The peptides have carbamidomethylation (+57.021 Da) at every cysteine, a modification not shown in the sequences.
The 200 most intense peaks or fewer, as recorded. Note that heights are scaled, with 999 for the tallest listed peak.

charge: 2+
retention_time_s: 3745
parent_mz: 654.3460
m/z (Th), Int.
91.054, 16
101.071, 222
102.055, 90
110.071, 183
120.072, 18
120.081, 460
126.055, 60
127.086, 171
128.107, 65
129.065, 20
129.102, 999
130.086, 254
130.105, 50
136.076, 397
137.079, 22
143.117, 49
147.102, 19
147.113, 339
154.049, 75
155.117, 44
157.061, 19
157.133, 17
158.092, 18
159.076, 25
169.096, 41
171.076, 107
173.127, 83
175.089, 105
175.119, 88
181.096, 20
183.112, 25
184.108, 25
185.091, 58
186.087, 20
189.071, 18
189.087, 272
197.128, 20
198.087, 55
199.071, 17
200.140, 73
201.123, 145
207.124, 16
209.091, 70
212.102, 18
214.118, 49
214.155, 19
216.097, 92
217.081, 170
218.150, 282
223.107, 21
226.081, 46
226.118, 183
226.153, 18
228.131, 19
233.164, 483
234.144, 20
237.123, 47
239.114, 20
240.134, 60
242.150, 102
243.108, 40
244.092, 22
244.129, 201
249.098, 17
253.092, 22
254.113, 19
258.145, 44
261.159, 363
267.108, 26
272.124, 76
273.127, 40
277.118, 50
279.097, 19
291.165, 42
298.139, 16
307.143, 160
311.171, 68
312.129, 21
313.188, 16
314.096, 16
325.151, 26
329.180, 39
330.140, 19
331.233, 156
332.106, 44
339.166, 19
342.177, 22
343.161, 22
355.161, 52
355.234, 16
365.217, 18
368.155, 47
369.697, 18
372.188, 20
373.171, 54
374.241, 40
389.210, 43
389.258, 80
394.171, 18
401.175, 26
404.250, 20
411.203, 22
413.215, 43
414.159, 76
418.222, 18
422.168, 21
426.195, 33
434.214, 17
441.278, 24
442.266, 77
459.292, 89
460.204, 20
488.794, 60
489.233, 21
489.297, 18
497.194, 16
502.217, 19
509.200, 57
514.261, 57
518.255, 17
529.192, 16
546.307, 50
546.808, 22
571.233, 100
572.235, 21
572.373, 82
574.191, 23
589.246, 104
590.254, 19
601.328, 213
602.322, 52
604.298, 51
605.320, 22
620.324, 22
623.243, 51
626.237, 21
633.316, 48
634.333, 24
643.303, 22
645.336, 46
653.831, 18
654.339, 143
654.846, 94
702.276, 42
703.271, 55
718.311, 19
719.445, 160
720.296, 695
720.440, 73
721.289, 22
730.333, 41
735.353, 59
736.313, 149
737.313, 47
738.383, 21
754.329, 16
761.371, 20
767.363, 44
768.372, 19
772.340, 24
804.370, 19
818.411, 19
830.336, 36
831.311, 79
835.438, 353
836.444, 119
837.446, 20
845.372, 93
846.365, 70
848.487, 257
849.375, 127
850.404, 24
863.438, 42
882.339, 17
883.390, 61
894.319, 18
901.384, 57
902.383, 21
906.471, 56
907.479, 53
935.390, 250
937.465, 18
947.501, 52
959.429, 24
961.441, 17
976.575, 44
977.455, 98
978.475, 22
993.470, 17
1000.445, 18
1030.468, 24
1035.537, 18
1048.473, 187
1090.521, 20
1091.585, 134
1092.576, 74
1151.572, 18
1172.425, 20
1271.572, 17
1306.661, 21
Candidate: SEDKEFIQLAK
ID confidence: almost certain
Theoretical neutral mass: 1306.6769 Da; Precursor error: +0.4 ppm; Bonds covered: 9 of 10; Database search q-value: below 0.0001; Protein: SLC13A2_3_5 (MEDL_1255, A0A8S3PP97); Position in protein: 234-244; Taxon: Mytilus edulis
Annotation: {"147.113": "y1", "218.150": "y2", "331.233": "y3", "459.292": "y4", "572.373": "y5", "719.445": "y6", "848.487": "y7", "976.575": "y8", "488.794": "y8(2+)", "546.307": "y9(2+)", "217.081": "b2", "332.106": "b3", "460.204": "b4", "589.246": "b5", "736.313": "b6", "977.455": "b8", "489.233": "b8(2+)", "129.102": "y1-18", "130.086": "y1-17", "200.140": "y2-18", "201.123": "y2-17", "441.278": "y4-18", "442.266": "y4-17", "199.071": "b2-18", "314.096": "b3-18", "571.233": "b5-18", "189.087": "a2", "645.336": "p-18(2+)", "313.188": "internal QLA", "355.161": "internal EDK-18", "355.234": "internal IQL", "373.171": "internal EDK", "502.217": "internal EDKE", "101.071": "Imm-Q", "102.055": "Imm-E", "120.081": "Imm-F", "130.105": "y1-18 isotope", "489.297": "y8(2+) isotope", "546.808": "y9(2+) isotope", "572.235": "b5-18 isotope", "590.254": "b5 isotope", "737.313": "b6 isotope"}

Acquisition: The sample originates from Mytilus edulis. The sample: material: digestive gland mitochondria; extract: phosphoprotein enrichment; treatment: hypoxia-reoxygenation (10 min anoxia, 15 min reoxygenation). Protein cleavage by trypsin. Note that the instrument was Q Exactive.